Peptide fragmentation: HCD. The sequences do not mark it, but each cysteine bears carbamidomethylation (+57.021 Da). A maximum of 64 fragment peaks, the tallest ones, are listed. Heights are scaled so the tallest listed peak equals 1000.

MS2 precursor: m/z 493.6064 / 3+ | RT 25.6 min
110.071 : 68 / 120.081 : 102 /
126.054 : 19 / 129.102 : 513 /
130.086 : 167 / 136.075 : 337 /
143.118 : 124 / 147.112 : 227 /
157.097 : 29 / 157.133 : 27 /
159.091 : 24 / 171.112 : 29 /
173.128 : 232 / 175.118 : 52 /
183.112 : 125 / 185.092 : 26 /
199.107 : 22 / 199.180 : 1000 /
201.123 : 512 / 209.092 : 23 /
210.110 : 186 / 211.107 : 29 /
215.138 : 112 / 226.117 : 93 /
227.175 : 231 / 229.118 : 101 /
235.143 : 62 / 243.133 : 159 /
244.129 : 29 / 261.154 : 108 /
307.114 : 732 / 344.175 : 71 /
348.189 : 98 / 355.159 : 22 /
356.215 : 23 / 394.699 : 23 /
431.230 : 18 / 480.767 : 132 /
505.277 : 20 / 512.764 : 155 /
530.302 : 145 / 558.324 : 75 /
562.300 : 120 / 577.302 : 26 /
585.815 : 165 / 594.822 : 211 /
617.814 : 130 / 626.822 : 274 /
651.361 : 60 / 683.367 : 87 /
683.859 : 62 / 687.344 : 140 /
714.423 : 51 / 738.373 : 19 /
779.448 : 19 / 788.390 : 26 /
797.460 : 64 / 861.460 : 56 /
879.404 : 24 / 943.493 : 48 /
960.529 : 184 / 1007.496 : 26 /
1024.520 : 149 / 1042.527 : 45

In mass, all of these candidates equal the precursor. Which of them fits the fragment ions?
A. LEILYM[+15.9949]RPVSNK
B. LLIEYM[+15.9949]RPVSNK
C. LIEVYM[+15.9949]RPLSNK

Candidate C: LIEVYM[+15.9949]RPLSNK. b and y ions with a match: 7 for A, 6 for B and 14 for C.

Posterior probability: 99%
Peak annotations: [(129.10, "y1-H2O"), (130.09, "y1-NH3"), (136.08, "immonium Y"), (147.11, "y1"), (173.13, "int LS-CO"), (183.11, "int LS-H2O"), (199.18, "a2"), (201.12, "int LS"), (211.11, "int EV-H2O"), (215.14, "int IE-CO"), (227.18, "b2"), (229.12, "int EV"), (243.13, "int IE"), (244.13, "y2-NH3"), (261.15, "y2"), (348.19, "y3"), (356.22, "b3"), (431.23, "y7^2+"), (480.77, "y8-CH4SO^2+"), (512.76, "y8^2+"), (530.30, "y9-CH4SO^2+"), (558.32, "y5"), (562.30, "y9^2+"), (594.82, "y10-CH4SO^2+"), (617.81, "y10-H2O^2+"), (626.82, "y10^2+"), (651.36, "y11-CH4SO^2+"), (683.37, "y11^2+"), (714.42, "y6"), (797.46, "y7-CH4SO"), (861.46, "y7"), (960.53, "y8-CH4SO"), (1007.50, "y8-NH3"), (1024.52, "y8")]